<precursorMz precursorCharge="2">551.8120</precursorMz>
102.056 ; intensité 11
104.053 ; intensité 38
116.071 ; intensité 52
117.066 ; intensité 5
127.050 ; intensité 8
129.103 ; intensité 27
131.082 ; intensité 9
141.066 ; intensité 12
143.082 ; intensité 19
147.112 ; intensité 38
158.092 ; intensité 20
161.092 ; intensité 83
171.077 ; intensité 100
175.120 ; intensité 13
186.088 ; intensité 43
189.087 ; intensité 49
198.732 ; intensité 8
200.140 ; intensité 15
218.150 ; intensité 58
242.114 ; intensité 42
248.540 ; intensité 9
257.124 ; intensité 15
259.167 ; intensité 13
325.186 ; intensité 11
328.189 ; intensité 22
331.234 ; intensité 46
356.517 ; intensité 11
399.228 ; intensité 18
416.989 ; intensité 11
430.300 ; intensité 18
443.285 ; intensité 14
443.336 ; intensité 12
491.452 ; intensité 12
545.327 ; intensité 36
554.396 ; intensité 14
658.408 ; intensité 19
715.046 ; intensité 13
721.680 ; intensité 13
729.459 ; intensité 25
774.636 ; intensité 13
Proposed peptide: TSANAIDVIAK
Estimated confidence: 0.99
PTMs: none
Monoisotopic mass: 1101.6030 Da
Mass error: +5.9 ppm
Intensity explained: 63%
Protein match: Arginine deiminase (arcA, A0AA87TEY8)
Protein positions: 235-245
Observed mass: 1101.609 Da
Explained peaks: b2-18 at 171.077; a2 at 161.092; y2 at 218.150; b2 at 189.087; y3 at 331.234; int. AN at 186.088; b3-18 at 242.114; y1 at 147.112; y5 at 545.327; y1-18 at 129.103; int. IDV at 328.189; int. AN-28 at 158.092; y6 at 658.408; y4 at 430.300; int. ANA at 257.124; y2-18 at 200.140

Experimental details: The proteins had been digested by trypsin. The experiment used Q Exactive as its mass spectrometer.